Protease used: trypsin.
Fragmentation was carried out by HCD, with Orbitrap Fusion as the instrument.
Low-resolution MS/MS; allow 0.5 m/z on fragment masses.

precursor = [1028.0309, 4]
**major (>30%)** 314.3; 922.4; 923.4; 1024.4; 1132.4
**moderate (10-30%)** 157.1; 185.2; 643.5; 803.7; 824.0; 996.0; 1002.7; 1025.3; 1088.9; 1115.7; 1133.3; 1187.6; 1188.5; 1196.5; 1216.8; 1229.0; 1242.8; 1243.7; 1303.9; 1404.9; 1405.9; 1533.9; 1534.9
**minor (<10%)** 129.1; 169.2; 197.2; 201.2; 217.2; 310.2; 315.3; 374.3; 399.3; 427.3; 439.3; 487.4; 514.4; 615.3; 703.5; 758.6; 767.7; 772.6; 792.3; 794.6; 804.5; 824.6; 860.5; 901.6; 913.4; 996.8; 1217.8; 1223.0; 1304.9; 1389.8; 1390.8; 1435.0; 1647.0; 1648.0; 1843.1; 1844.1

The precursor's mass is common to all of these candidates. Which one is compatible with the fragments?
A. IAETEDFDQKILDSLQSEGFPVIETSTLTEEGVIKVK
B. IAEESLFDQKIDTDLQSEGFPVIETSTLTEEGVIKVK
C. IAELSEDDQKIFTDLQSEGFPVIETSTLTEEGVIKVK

C

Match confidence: 99%
Annotation: {"374.3": "y3", "487.4": "y4", "643.5": "y6", "772.6": "y7", "901.6": "y8", "1002.7": "y9", "1115.7": "y10", "1216.8": "y11", "1303.9": "y12", "1404.9": "y13", "1533.9": "y14", "767.7": "y14++", "1647.0": "y15", "1843.1": "y17", "922.4": "y17++", "996.0": "y18++", "1024.4": "y19++", "1088.9": "y20++", "1132.4": "y21++", "1196.5": "y22++", "185.2": "b2", "314.3": "b3", "427.3": "b4", "514.4": "b5", "1242.8": "b11", "1389.8": "b12", "803.7": "b14++", "129.1": "y1-H2O", "399.3": "a4", "1217.8": "y11 iso1", "1243.7": "b11 iso1", "1304.9": "y12 iso1", "1390.8": "b12 iso1", "1405.9": "y13 iso1", "1534.9": "y14 iso1", "1648.0": "y15 iso1", "1844.1": "y17 iso1"}